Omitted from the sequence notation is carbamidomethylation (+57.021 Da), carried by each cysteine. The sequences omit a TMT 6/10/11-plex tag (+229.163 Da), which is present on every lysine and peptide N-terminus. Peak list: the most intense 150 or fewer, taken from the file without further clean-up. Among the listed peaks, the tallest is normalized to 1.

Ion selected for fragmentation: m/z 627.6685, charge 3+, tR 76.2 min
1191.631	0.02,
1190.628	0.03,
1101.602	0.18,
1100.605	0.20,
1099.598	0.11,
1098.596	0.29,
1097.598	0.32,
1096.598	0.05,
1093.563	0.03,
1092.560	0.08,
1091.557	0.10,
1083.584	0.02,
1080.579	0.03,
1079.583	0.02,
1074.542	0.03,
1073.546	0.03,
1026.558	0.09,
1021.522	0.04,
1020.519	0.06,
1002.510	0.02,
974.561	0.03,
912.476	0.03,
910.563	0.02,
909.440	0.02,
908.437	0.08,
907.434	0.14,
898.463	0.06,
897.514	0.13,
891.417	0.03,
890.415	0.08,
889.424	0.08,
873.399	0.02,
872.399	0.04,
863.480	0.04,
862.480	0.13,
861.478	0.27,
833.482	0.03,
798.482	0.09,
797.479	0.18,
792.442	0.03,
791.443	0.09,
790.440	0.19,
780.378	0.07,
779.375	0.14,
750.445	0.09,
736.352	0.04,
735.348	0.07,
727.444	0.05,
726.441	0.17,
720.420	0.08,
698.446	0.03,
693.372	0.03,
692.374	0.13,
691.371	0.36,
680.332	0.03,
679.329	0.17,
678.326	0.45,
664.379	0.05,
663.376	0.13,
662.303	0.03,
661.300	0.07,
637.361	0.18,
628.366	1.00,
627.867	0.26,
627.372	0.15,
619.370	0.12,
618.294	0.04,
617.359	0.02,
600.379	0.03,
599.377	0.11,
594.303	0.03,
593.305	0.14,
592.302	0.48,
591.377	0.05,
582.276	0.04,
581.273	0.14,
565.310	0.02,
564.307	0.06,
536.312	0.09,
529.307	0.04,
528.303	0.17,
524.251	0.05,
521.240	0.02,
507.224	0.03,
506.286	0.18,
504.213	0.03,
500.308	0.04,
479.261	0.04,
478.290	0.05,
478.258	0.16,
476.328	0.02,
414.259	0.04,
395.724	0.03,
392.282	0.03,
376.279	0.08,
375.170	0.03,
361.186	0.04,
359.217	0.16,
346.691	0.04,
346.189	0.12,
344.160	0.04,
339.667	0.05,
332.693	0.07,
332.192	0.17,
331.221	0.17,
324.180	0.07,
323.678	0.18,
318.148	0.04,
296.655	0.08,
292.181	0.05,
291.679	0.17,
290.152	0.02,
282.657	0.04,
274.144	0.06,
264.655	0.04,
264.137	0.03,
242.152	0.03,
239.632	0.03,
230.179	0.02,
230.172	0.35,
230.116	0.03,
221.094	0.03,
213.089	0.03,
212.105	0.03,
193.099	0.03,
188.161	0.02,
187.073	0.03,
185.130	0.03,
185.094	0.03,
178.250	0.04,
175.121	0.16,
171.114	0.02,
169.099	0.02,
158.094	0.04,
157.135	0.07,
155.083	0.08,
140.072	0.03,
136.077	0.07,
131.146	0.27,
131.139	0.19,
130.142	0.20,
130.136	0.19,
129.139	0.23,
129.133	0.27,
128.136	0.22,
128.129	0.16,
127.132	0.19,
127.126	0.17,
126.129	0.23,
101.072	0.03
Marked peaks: 175.12 y1, 361.19 y3, 524.25 y4, 581.27 y5, 678.33 y6, 339.67 y6++, 779.38 y7, 907.43 y8, 1020.52 y9, 1091.56 y10, 1190.63 y11, 331.22 b1, 478.26 b2, 592.30 b3, 691.37 b4, 790.44 b5, 861.48 b6, 974.56 b7, 158.09 y1-NH3, 344.16 y3-NH3, 507.22 y4-NH3, 661.30 y6-NH3, 889.42 y8-H2O, 890.42 y8-NH3, 1002.51 y9-H2O, 1073.55 y10-H2O, 414.26 b2-CH4SO, 528.30 b3-CH4SO, 627.37 b4-CH4SO, 726.44 b5-CH4SO, 797.48 b6-CH4SO, 910.56 b7-CH4SO, 564.31 a3, 663.38 a4, 833.48 a6, 155.08 PG internal, 157.14 AI-CO internal, 171.11 VA internal, 185.13 AI internal, 187.07 GE internal, 193.10 GY-CO internal, 212.11 QT-H2O internal, 221.09 GY internal, 230.12 QT internal, 242.15 IQ internal, 318.15 PGY internal, 375.17 PGYG internal, 504.21 PGYGE internal, 101.07 imm. Q, 136.08 imm. Y, 230.17 cleaved tag, 126.13 reporter ion, 127.13 reporter ion, 127.13 reporter ion, 128.13 reporter ion, 128.14 reporter ion, 129.13 reporter ion, 129.14 reporter ion, 130.14 reporter ion, 130.14 reporter ion, 131.14 reporter ion, 131.15 reporter ion, 479.26 b2 13C, 529.31 b3-CH4SO 13C, 565.31 a3 13C, 582.28 y5 13C, 593.31 b3 13C, 594.30 b3 13C2, 662.30 y6-NH3 13C, 664.38 a4 13C, 679.33 y6 13C, 680.33 y6 13C2, 692.37 b4 13C, 693.37 b4 13C2, 727.44 b5-CH4SO 13C, 780.38 y7 13C, 791.44 b5 13C, 792.44 b5 13C2, 798.48 b6-CH4SO 13C, 862.48 b6 13C, 863.48 b6 13C2, 891.42 y8-NH3 13C, 908.44 y8 13C, 909.44 y8 13C2, 1021.52 y9 13C, 1074.54 y10-H2O 13C, 1092.56 y10 13C, 1093.56 y10 13C2, 1191.63 y11 13C
Putative peptide: TM[Oxidation]NVVAIQTPGYGER (prob. 0.99)
PTMs: oxidation on M2
Calculated mass: 1879.9665 Da
Error: +9.1 ppm
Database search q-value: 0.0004
Protein: 60 kDa chaperonin (Dhaf_0740, B8FW18)
Location: 268-282

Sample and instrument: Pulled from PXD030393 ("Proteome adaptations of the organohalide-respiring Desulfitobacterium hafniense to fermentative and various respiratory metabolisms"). The sample was taken from Desulfitobacterium hafniense DCB-2. Sample conditions: strain: DCB-2; material: cells; extract: OFF-Gel peptide fraction; fraction: 06. Digestion protease: trypsin. The measurements used Orbitrap Fusion Lumos as the mass spectrometer and HCD for fragmentation.